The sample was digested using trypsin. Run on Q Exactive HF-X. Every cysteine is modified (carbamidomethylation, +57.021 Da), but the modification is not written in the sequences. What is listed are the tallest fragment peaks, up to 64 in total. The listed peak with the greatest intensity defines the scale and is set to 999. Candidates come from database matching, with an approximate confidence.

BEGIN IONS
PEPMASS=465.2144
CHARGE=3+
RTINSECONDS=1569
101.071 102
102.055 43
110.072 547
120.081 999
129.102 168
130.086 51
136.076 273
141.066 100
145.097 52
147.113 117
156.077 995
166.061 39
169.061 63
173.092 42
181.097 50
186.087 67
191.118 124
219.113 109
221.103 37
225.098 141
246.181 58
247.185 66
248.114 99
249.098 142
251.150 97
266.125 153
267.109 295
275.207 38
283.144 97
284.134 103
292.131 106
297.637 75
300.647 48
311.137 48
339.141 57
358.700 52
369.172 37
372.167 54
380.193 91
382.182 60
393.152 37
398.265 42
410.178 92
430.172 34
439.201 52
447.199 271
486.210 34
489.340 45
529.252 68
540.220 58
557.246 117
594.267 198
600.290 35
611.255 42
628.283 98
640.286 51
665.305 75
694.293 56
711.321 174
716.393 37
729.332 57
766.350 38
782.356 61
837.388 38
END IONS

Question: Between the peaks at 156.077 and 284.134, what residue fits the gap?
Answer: Difference 128.057, in line with glutamine (Q) (residue mass 128.059).

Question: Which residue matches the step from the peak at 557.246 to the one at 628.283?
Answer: Taking the difference yields 71.037, in agreement with alanine (A), residue mass 71.037.

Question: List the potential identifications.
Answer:
1) ANSHFATAFYQH | 99%

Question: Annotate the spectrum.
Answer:
156.077	y1
284.134	y2
447.199	y3
594.267	y4
297.637	y4^2
665.305	y5
766.350	y6
837.388	y7
186.087	b2
410.178	b4
557.246	b5
628.283	b6
729.332	b7
266.125	y2-H2O
267.109	y2-NH3
430.172	y3-NH3
169.061	b2-NH3
393.152	b4-NH3
540.220	b5-NH3
611.255	b6-NH3
711.321	b7-H2O
782.356	b8-H2O
382.182	a4
529.252	a5
600.290	a6
145.097	internal AT-CO
173.092	internal AT
191.118	internal FA-CO
219.113	internal FA
225.098	internal SH
283.144	internal FY-CO
292.131	internal YQ
311.137	internal FY
339.141	internal NSH
372.167	internal SHF
486.210	internal NSHF
101.071	Imm-Q
110.072	Imm-H
120.081	Imm-F
136.076	Imm-Y

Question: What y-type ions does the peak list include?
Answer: y1, y2, y3, y4, y5, y6 and y7.

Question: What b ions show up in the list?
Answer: b2, b4, b5, b6 and b7.

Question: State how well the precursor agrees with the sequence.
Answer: The calculated m/z equals 465.2143; accordingly, the error equals +0.2 ppm.

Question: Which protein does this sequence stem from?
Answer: Antithrombin-III (SERPINC1, P41361, Bos taurus), residues 87 to 98.